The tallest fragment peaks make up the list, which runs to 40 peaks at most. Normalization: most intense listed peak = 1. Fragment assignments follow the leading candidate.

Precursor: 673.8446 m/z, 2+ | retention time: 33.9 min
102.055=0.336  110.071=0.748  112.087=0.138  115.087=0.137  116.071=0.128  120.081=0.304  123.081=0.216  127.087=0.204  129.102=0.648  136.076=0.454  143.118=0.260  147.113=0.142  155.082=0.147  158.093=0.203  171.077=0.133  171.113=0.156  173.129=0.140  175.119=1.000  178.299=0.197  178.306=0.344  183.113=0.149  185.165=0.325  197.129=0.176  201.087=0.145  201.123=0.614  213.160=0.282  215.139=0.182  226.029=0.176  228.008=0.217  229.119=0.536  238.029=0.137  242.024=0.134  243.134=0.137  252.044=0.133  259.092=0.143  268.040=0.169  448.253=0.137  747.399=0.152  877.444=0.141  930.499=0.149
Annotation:
E immonium 102.055
R-17 immonium 112.087
y1-17 158.093
y1 175.119
a2 201.123
b2 229.119
y4 448.253
y7 747.399
Possible identities:
1. VEELEAEVSSVR | 90%
Mods: none; Chemical formula: C56H95N15O23; Precursor error: +1.6 ppm; Share of listed intensity explained: 30%; Backbone bonds with an ion: 4 of 11; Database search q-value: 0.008; Protein: Uncharacterized protein (O3P69_011839, A0AAW0SH12); Residues: 94-105

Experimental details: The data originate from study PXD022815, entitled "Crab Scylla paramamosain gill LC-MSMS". Taxon: Scylla paramamosain. The protein sample was treated with trypsin for digestion. For these measurements the instrument was Orbitrap Fusion Lumos and fragmentation was done by HCD.